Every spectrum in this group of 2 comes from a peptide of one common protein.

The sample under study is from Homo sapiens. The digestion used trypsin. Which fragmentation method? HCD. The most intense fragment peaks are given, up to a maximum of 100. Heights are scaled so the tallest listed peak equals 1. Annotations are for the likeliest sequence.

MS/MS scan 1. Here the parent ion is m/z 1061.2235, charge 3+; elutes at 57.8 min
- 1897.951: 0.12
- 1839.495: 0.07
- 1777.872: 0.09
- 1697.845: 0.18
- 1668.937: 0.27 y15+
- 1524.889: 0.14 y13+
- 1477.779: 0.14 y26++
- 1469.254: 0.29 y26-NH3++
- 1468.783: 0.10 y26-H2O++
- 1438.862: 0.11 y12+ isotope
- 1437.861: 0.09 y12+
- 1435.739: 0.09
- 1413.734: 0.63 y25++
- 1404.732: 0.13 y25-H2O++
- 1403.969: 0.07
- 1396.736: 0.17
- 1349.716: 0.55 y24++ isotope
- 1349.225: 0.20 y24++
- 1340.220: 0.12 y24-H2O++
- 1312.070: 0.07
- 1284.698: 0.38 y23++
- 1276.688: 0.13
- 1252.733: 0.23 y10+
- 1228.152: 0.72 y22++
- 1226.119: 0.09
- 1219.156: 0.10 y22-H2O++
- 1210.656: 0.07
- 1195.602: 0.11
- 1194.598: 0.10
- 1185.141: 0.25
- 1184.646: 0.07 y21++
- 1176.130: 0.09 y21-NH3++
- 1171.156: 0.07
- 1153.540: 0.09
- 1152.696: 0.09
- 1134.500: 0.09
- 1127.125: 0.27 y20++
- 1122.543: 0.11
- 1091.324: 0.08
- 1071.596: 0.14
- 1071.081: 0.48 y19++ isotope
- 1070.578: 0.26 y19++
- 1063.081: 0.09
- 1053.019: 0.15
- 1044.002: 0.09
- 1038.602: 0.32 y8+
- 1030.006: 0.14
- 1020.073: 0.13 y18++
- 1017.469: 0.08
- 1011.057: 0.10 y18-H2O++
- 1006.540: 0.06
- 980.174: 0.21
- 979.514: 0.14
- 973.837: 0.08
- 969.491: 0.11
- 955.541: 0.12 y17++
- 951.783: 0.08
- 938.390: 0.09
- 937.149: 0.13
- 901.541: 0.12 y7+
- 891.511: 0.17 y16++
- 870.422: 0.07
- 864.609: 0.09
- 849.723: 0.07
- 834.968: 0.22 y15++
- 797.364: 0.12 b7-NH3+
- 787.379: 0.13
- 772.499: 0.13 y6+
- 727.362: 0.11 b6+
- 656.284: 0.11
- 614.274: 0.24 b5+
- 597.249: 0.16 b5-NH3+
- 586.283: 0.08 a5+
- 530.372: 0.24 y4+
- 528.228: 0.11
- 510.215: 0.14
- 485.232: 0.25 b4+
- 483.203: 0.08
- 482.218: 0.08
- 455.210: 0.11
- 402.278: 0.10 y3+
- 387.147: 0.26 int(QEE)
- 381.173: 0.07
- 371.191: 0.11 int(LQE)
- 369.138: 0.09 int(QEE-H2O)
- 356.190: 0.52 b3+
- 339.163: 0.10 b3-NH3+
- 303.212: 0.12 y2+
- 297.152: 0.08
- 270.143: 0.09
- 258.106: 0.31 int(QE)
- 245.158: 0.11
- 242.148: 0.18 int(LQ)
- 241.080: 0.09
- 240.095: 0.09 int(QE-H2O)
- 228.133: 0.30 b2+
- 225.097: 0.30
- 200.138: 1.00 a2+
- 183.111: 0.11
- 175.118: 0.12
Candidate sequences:
* NLQEEISDLTEQLGSSGKTIHELEKVRK: 0.99

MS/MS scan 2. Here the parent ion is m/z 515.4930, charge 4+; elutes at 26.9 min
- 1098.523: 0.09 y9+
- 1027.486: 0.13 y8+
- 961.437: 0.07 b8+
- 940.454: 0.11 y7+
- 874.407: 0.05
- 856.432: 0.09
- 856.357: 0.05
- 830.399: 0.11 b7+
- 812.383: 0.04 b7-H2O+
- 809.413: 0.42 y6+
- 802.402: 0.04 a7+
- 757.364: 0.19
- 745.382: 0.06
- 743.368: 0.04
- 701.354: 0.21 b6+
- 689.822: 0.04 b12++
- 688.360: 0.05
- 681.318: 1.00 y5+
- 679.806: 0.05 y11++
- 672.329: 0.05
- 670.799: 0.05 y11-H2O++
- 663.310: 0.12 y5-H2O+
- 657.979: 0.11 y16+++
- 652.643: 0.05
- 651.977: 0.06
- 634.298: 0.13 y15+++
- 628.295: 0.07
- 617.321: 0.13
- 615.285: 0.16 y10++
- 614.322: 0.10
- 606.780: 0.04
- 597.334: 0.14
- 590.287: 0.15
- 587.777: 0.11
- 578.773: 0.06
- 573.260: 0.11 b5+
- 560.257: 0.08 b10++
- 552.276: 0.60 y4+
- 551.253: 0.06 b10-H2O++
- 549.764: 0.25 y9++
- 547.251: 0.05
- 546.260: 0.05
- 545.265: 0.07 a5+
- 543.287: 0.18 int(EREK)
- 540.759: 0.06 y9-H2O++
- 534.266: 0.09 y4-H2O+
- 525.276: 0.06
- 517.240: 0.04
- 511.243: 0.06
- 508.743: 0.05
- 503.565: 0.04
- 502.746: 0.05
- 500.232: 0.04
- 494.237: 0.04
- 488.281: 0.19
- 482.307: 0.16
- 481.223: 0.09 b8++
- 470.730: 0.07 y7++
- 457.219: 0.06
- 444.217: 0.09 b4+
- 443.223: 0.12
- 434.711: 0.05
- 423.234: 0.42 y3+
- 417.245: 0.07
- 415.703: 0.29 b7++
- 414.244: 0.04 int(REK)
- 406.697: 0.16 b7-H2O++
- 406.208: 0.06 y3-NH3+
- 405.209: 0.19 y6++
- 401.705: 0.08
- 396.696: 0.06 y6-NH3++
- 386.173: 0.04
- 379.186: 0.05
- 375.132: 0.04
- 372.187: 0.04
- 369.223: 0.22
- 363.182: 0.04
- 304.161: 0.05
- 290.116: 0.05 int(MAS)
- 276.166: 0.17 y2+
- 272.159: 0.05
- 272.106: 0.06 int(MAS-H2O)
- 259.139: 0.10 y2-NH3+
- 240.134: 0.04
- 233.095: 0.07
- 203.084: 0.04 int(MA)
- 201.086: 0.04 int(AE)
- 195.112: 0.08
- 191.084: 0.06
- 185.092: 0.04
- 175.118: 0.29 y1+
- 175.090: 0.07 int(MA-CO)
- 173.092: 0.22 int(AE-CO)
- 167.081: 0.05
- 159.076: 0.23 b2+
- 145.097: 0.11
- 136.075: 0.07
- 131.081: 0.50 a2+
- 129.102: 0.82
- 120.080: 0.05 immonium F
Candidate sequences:
* SAEREKEMASMKEEFTR: 0.99

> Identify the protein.
Myosin-7 (MYH7, P12883).